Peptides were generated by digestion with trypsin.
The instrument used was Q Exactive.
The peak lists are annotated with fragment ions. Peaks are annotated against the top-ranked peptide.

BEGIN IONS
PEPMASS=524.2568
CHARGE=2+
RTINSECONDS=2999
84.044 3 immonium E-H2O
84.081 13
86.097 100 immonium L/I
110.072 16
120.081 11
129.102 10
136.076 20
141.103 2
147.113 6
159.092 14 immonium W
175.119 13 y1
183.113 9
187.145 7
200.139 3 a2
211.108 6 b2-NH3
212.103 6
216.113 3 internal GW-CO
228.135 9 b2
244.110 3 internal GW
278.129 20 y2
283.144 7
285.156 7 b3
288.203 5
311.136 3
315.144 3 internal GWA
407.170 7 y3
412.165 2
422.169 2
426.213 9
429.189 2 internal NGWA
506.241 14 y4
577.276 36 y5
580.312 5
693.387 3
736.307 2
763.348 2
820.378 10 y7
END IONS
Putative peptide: INGWAVECR (near certain, 99%)
Calculated mass: 1046.4967 Da
Intensity explained: 64%
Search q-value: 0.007
Observed mass: 1046.499 Da
Stretches of unproven order: I1-N2